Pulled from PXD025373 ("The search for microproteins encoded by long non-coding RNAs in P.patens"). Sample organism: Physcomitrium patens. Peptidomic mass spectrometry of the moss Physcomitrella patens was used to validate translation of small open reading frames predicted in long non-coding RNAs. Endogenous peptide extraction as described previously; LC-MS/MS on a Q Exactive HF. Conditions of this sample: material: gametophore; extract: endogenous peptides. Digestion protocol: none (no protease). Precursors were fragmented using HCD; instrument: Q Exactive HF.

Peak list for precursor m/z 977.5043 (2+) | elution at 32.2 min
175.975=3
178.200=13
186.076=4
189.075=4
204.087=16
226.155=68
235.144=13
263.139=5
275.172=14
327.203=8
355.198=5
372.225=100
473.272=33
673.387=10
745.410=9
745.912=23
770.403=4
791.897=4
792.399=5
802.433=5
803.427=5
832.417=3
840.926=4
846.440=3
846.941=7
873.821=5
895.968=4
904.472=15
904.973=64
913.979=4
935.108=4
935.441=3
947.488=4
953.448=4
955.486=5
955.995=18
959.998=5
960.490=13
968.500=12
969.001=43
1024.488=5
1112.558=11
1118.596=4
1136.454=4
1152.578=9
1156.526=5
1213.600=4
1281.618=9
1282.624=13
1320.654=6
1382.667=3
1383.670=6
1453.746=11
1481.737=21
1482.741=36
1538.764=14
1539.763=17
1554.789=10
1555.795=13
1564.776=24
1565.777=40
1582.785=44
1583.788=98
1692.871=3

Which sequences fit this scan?
YVSDAFNRAKETVTPKQ (prob. 0.99)

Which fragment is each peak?
m/z 275.172: y2+
m/z 372.225: y3+
m/z 473.272: y4+
m/z 673.387: y6+
m/z 802.433: y7+
m/z 745.410: y13++
m/z 846.440: y15++
m/z 895.968: y16++
m/z 263.139: b2+
m/z 953.448: b8+
m/z 1024.488: b9+
m/z 1152.578: b10+
m/z 1281.618: b11+
m/z 1382.667: b12+
m/z 1481.737: b13+
m/z 1582.785: b14+
m/z 791.897: b14++
m/z 904.472: b16++
m/z 355.198: y3-NH3+
m/z 935.441: b8-H2O+
m/z 1564.776: b14-H2O+
m/z 235.144: a2+
m/z 1453.746: a13+
m/z 1554.789: a14+
m/z 968.500: precursor-H2O++
m/z 969.001: precursor-NH3++
m/z 226.155: int. PK
m/z 327.203: int. TPK
m/z 792.399: b14++ iso1
m/z 1282.624: b11+ iso1
m/z 1482.741: b13+ iso1
m/z 1555.795: a14+ iso1
m/z 1565.777: b14-H2O+ iso1

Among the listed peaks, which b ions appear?
b2, b8, b9, b10, b11, b12, b13, b14 and b16.

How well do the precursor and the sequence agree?
We calculate m/z 977.5051, so the error is -0.8 ppm.